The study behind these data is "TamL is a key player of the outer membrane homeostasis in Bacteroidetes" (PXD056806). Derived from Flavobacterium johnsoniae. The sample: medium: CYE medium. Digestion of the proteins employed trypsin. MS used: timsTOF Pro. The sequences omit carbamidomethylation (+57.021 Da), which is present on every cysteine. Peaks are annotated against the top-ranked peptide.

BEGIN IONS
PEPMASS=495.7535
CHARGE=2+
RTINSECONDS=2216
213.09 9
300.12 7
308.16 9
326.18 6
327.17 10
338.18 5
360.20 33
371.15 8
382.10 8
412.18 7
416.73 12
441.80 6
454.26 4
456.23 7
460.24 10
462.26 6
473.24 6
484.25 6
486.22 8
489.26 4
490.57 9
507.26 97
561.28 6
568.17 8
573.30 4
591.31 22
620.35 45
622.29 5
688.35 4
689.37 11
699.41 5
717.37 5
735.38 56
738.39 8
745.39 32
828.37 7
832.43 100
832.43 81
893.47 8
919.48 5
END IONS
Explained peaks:
* 360.20 = y3
* 507.26 = y4
* 620.35 = y5
* 735.38 = y6
* 832.43 = y7
* 919.48 = y8
* 460.24 = y8^2+
* 371.15 = b4
* 484.25 = b5
* 489.26 = y4-H2O
* 717.37 = y6-H2O
* 473.24 = internal-PDIF
Best candidate: ASPDIFANR
Chance of being right: 99%
Modifications: none; Chemical formula: C43H67N13O14; Mass error: -0.6 ppm; Peptide ends: one end was not made by the enzyme